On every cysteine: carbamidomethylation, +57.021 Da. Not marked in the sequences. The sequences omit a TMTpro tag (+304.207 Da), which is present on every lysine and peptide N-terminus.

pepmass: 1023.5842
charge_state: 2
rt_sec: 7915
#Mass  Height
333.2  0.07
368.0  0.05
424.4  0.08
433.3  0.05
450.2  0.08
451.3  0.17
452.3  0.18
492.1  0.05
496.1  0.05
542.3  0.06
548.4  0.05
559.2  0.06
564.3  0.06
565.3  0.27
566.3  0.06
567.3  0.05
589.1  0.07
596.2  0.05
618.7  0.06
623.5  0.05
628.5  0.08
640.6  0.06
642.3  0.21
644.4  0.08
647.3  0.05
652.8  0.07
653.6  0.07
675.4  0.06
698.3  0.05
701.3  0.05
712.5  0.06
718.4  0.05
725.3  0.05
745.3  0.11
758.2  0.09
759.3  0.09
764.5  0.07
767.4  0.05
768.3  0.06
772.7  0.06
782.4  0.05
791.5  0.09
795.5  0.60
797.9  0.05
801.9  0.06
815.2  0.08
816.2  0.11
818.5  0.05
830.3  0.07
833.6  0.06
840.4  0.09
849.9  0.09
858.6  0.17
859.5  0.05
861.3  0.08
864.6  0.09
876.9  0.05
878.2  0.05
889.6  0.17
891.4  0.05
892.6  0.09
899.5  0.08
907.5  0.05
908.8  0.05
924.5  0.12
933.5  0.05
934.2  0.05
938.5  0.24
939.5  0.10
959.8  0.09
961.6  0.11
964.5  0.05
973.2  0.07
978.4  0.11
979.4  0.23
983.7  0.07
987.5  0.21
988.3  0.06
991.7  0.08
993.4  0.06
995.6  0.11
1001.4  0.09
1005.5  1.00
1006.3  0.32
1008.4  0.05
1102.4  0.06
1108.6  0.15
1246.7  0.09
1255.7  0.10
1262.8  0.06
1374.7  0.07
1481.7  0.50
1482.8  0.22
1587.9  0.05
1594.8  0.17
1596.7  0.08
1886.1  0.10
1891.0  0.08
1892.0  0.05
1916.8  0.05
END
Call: FLPEFPSCSLLK (99%)
Mods: only the fixed ones; Mass error: +1.1 ppm; Intensity explained: 27%; Bonds covered: 8 of 11; Protein match: Leucine-rich repeat-containing protein 40 (LRRC40, Q9H9A6); Location: 257-268; Protein's organism: Homo sapiens; Stretches of unproven order: P3-E4, P6-S7, S9-L10
Peak assignments: 424.4 is a1; 433.3 is y1-H2O; 451.3 is y1; 452.3 is b1; 548.4 is b2-NH3; 564.3 is y2; 565.3 is b2; 566.3 is b2 isotope; 644.4 is b3-H2O; 764.5 is y4; 791.5 is b4; 797.9 is y11++; 907.5 is y5-NH3; 924.5 is y5; 938.5 is b5; 939.5 is b5 isotope; 1108.6 is y7; 1255.7 is y8; 1481.7 is y10; 1482.8 is b10; 1594.8 is y11

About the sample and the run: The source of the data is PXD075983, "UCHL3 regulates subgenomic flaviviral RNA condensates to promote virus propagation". The sample comes from Homo sapiens. Sample details: strain: HEK293; material: streptavidin pulldown of cell lysate; extract: biotinylated proteins (BASU proximity labelling, streptavidin enrichment); mixed conditions: ZIKV sfRNA-BoxB or control RNA motif, Zika virus or mock infection. Peptides were produced with trypsin as the protease. Spectra were recorded on Q Exactive HF using CID fragmentation. The fragment scans are low resolution (about ±0.5 m/z).